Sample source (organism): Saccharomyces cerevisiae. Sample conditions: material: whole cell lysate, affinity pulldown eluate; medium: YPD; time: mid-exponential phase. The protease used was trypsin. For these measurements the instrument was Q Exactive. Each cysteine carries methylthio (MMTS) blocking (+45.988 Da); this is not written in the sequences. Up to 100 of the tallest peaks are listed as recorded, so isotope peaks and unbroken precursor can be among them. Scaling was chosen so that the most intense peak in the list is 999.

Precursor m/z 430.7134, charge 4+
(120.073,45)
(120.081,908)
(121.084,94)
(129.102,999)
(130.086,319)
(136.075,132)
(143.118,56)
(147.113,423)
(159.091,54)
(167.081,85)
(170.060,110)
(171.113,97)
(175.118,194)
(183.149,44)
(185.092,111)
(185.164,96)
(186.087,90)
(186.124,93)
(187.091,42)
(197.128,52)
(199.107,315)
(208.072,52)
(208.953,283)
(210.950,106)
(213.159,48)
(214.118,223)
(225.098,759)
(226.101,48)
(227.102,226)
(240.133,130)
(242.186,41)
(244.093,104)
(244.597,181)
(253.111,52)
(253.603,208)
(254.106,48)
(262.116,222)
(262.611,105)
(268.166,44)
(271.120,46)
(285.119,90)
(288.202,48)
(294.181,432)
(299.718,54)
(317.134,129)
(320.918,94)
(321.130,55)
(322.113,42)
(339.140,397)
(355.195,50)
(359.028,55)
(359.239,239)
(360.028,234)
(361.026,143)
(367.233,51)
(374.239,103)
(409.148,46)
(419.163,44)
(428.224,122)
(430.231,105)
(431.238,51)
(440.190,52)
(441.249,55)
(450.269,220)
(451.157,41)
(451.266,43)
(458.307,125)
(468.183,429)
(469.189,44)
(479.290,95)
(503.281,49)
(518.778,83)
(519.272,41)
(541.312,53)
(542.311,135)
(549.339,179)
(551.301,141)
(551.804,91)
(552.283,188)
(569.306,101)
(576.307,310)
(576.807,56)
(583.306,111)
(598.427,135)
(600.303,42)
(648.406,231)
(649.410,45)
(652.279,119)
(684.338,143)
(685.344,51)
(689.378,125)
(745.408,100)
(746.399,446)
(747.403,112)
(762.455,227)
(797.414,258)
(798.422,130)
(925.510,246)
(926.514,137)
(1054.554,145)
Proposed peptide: SHNETPEKLDQFFK
How sure: very high
Chemical formula: C77H114N20O25; Mass error: -1.1 ppm; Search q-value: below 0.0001; Protein: AP-3 complex subunit delta (APL5, Q08951); Residues: 36-49; Taxon: Saccharomyces cerevisiae; Precursor neutral mass: 1718.824 Da; Stretches of unproven order: S1-H2
What each peak is:
y1 147.113
y2 294.181
y3 441.249
y4 569.306
y5 684.338
y6 797.414
y7 925.510
y8 1054.554
y9^2 576.307
b2 225.098
b3 339.140
b4 468.183
b5^2 285.119
y1-18 129.102
y1-17 130.086
y4-17 552.283
y8-18^2 518.778
y8-17^2 519.272
b3-18 321.130
b3-17 322.113
b4-17 451.157
a4 440.190
internal PEK 355.195
internal PEKLD 583.306
immonium F 120.081
immonium F+i 121.084
b2+i 226.101
b4+i 469.189
y9^2+i 576.807
y5+i 685.344
y6+i 798.422
y7+i 926.514